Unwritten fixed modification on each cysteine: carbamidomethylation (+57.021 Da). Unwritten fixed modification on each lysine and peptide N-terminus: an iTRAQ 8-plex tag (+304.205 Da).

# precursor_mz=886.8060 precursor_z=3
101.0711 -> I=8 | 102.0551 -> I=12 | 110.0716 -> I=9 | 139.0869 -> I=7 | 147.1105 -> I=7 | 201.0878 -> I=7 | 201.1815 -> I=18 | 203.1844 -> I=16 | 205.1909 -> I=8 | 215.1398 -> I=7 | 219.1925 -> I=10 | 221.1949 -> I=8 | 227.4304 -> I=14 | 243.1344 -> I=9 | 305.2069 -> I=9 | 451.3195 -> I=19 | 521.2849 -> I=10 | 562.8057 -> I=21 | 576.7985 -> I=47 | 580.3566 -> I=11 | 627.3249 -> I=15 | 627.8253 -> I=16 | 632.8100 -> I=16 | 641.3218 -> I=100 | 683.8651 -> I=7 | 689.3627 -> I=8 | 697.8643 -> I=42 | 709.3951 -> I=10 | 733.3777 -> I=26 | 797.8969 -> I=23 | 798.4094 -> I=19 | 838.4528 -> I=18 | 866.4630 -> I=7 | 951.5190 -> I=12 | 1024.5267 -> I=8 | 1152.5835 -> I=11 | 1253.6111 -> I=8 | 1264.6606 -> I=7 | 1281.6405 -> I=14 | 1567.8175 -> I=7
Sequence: RFEETGQELAELLEEEK [99%]
Theoretical neutral mass: 2657.4009 Da
Intensity explained: 66%
Cleavages seen: 12 of 16
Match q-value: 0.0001
Precursor neutral mass: 2657.396 Da
Peak annotations: 451.32 y1; 580.36 y2; 709.40 y3; 838.45 y4; 951.52 y5; 866.46 b4; 1024.53 b6; 1152.58 b7; 576.80 b7^2; 1281.64 b8; 641.32 b8^2; 697.86 b9^2; 733.38 b10^2; 797.90 b11^2; 632.81 b8-NH3^2; 689.36 b9-NH3^2; 201.09 internal-AE; 215.14 internal-EL-CO; 243.13 internal-EL; 101.07 imm. Q; 102.06 imm. E

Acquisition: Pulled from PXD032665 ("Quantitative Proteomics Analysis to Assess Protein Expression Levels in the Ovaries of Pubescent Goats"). This one is from Capra hircus. Proteolysis was carried out with trypsin. The mass spectrometer used for acquisition was Q Exactive HF.